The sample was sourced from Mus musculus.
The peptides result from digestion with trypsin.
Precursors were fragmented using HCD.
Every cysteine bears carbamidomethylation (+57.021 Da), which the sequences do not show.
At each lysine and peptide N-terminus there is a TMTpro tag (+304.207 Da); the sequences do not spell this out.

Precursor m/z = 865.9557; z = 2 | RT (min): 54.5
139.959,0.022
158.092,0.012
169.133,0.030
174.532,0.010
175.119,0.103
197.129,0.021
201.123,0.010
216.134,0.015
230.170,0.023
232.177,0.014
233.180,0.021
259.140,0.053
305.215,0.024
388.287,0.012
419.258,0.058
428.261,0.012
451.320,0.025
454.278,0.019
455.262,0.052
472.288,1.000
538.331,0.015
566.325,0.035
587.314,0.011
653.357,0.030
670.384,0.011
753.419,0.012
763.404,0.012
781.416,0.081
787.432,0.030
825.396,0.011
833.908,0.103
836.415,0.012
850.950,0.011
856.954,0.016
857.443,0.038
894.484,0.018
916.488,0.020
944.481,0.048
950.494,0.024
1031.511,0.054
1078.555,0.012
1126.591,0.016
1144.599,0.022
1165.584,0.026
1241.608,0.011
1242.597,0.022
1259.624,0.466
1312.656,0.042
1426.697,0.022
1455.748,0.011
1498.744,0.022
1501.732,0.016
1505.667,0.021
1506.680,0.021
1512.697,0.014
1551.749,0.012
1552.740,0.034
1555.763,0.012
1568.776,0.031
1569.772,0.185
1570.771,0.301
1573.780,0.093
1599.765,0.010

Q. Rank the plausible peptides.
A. NFSQYSIDPVTR
Chance of being right: 99%

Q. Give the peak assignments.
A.
175.119 y1
472.288 y4
587.314 y5
787.432 y7
950.494 y8
1078.555 y9
1165.584 y10
1312.656 y11
419.258 b1
566.325 b2
653.357 b3
781.416 b4
944.481 b5
1031.511 b6
1144.599 b7
1259.624 b8
1455.748 b10
158.092 y1-17
259.140 y2-17
454.278 y4-18
455.262 y4-17
763.404 b4-18
1126.591 b7-18
1241.608 b8-18
1242.597 b8-17
538.331 a2
753.419 a4
916.488 a5
856.954 precursor-18(2+)
857.443 precursor-17(2+)
169.133 int(PV-28)
197.129 int(PV)
201.123 int(SI)
305.215 tag ion

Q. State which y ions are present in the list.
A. y1, y4, y5, y7, y8, y9, y10 and y11.

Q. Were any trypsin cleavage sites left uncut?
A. No site was missed.

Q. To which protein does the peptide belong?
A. [F-actin]-monooxygenase MICAL3 (Mical3, Q8CJ19), residues 459 to 470.

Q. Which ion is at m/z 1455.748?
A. At m/z 1455.748: b10, corresponding to the first 10 residues (NFSQYSIDPV), charge 1+.